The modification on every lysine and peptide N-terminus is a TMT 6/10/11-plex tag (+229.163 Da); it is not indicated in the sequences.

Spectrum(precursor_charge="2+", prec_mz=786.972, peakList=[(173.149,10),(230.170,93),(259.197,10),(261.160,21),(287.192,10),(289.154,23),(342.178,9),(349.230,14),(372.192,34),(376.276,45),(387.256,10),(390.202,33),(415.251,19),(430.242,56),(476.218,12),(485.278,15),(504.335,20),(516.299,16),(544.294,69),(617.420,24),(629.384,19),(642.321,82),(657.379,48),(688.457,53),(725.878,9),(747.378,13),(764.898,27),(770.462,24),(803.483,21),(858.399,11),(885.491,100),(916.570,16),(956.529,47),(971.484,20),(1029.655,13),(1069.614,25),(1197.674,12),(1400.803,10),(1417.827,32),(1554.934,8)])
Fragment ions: {"y1": 376.276, "y2": 504.335, "y3": 617.420, "y4": 688.457, "y5": 803.483, "y6": 916.570, "y7": 1029.655, "b1": 287.192, "b2": 415.251, "b3": 544.294, "b4": 657.379, "b5": 770.462, "b6": 885.491, "b7": 956.529, "b8": 1069.614, "b9": 1197.674, "a1": 259.197, "a2": 387.256, "a3": 516.299, "a4": 629.384, "cleaved tag": 230.170}
Call: GQEILDALQK (99%)
Modifications: only the fixed ones; Chemical formula: C64[13C]8H123N15[15N]2O21; Calculated mass: 1571.9289 Da; Intensity explained: 61%; Cleavages seen: 9 of 9; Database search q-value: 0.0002; Protein's organism: Canis lupus; Residues whose order the peaks leave open: none

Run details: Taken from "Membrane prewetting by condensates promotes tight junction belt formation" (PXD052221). Organism of origin: Canis lupus familiaris. Sample details: strain: MDCK-II. enzyme=trypsin. For these measurements the instrument was Orbitrap Fusion Lumos.